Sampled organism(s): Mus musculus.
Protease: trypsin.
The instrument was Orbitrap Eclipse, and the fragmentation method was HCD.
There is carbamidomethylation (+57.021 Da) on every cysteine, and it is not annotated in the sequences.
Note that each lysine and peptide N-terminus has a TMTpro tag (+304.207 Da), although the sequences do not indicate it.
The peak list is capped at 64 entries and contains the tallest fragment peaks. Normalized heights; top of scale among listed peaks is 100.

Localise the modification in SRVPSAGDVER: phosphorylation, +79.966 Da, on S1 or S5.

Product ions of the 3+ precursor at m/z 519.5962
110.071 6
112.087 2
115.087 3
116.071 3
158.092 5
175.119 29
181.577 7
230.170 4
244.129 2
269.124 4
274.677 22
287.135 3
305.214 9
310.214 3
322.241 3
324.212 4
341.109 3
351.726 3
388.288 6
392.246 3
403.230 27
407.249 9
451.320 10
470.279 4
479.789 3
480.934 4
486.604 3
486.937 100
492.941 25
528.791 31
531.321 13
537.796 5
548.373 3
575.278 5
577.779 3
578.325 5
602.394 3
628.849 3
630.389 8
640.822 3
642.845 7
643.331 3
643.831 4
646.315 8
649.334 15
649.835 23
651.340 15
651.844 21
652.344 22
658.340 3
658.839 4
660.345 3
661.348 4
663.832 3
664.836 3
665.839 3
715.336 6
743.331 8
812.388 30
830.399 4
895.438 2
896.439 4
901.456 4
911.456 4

Evidence: b2++ at 274.677, b3++ at 324.212 and b1 at 392.246. Fits S5. Does not fit S1. The modification is assigned to S5: SRVPS[+79.9663]AGDVER.

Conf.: 99%
What each peak is: immonium R-NH3 = 112.087, y1-NH3 = 158.092, y1 = 175.119, b2++ = 274.677, y2-NH3 = 287.135, intact tag = 305.214, b3++ = 324.212, b1 = 392.246, y3 = 403.230, b5-H3PO4++ = 407.249, prec-H3PO4+++ = 486.937, b8-H3PO4++ = 528.791, b2-NH3 = 531.321, y5 = 575.278, b8++ = 577.779, b9-H3PO4++ = 578.325, b3-NH3 = 630.389, b10-H3PO4++ = 642.845, y6 = 646.315, y7-H3PO4 = 715.336, y8-H3PO4 = 812.388